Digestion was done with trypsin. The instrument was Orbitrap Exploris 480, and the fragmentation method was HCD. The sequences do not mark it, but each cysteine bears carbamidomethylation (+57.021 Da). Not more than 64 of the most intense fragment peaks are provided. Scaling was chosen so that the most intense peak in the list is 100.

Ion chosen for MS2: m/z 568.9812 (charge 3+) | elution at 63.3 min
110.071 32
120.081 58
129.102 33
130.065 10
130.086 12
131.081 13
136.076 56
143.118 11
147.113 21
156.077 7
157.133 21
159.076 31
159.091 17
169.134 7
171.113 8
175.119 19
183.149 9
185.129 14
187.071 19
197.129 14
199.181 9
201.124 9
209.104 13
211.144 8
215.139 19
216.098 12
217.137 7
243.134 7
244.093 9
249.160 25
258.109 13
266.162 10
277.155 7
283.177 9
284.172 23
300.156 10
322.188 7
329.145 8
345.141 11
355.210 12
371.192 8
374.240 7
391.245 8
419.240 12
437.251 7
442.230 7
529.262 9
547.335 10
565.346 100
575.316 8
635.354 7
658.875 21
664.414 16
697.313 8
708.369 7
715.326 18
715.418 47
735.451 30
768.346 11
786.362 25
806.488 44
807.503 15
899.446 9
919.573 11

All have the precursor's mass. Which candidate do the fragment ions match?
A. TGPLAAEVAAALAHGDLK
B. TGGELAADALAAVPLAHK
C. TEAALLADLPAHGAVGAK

TGGELAADALAAVPLAHK, choice B. b and y ions matched to peaks: 2 for A, 16 for B and 2 for C.

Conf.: almost certain, 99%
Annotation:
- imm H, 110.071
- y1-H2O, 129.102
- y1-NH3, 130.086
- a2, 131.081
- int(AV-CO), 143.118
- y1, 147.113
- int(LA-CO), 157.133
- b2, 159.076
- int(VP-CO), 169.134
- int(AV), 171.113
- int(PL-CO), 183.149
- int(LA), 185.129
- int(GE), 187.071
- int(VP), 197.129
- int(AH), 209.104
- int(PL), 211.144
- int(EL-CO), 215.139
- b3, 216.098
- int(EL), 243.134
- int(GGE), 244.093
- int(AAD), 258.109
- y2-H2O, 266.162
- y5++, 283.177
- y2, 284.172
- int(GEL), 300.156
- int(LAH), 322.188
- int(AADA), 329.145
- b4, 345.141
- y3, 355.210
- int(GELA), 371.192
- int(PLAH), 419.240
- b6, 529.262
- y5, 565.346
- y6, 664.414
- b8-H2O, 697.313
- b8, 715.326
- y7, 735.451
- b9-H2O, 768.346
- b9, 786.362
- y8, 806.488
- b10, 899.446
- y9, 919.573